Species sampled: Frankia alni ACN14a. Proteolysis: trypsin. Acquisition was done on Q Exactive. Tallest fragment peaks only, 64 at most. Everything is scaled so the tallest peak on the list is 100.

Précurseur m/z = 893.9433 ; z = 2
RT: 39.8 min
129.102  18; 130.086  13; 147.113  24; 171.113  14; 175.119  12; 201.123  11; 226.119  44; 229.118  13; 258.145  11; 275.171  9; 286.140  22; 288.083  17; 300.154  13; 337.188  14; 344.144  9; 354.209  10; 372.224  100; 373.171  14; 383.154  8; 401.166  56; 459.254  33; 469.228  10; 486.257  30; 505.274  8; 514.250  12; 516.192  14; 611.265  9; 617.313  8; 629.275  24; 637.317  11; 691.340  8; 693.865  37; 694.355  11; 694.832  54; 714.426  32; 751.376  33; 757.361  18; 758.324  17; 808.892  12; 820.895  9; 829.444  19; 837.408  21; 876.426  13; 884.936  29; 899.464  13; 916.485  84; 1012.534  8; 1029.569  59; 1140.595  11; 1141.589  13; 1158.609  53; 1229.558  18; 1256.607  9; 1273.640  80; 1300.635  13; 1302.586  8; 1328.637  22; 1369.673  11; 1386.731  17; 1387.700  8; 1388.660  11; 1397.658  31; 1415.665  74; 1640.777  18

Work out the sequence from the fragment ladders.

Precursor m/z 893.9433, charge 2+, neutral mass 1785.872 Da.

y ions, from the C-terminus, starting at water plus a proton (19.018):
y1 147.113: +128.095 = K
y2 275.171: +128.058 = Q
y3 372.224: +97.053 = P
y4 459.254: +87.030 = S
y6 714.426: +255.172 = a mass that would fit R + V
y7 829.444: +115.018 = D
y8 916.485: +87.041 = S
y9 1029.569: +113.084 = L/I
y10 1158.609: +129.040 = E
y11 1273.640: +115.031 = D
y12 1386.731: +113.091 = L/I
From the final y ion to the full peptide (MH+): 400.15 = a gap of unknown composition

b ladder, starting at 1.007 for a proton, read from the N-terminus:
b2 171.113: +170.106 = a mass that would fit A + V, or G + L/I
b3 286.140: +115.027 = D
b4 401.166: +115.026 = D
b5 514.250: +113.084 = L/I
b6 629.275: +115.025 = D
b7 758.324: +129.049 = E
b 1229.558: +471.234 = a gap of unknown composition
b 1328.637: +99.079 = V
b 1415.665: +87.028 = S
b 1640.777: +225.112 = a mass that would fit P + Q
What is left from the last b ion to MH+ less water: 128.09 = K

From b 1229.558, y 714.426 and the neutral mass: 156.10 = R

Partial sequence: [170.106]DDLDELSDRVSPQK. L = Leu or Ile.

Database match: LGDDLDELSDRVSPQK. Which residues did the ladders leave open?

LG weighs 170.106, for the gap of 170.106.
Peptide mass: 1785.874 Da (calculated).

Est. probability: 0.99
What each peak is: 129.102 y1-H2O; 130.086 y1-NH3; 147.113 y1; 171.113 b2; 201.123 int(LS); 226.119 int(PQ); 229.118 int(DL); 258.145 a3; 275.171 y2; 286.140 b3; 288.083 int(GDD); 344.144 int(DDL); 372.224 y3; 373.171 a4; 383.154 b4-H2O; 401.166 b4; 459.254 y4; 486.257 a5; 514.250 b5; 611.265 b6-H2O; 629.275 b6; 637.317 y11(2+); 693.865 y12(2+); 714.426 y6; 751.376 y13(2+); 758.324 b7; 808.892 y14(2+); 820.895 b15(2+); 829.444 y7; 837.408 y15(2+); 884.936 precursor-H2O(2+); 899.464 y8-NH3; 916.485 y8; 1012.534 y9-NH3; 1029.569 y9; 1140.595 y10-H2O; 1141.589 y10-NH3; 1158.609 y10; 1229.558 b11; 1256.607 y11-NH3; 1273.640 y11; 1300.635 a12; 1328.637 b12; 1386.731 y12; 1397.658 b13-H2O; 1415.665 b13; 1640.777 b15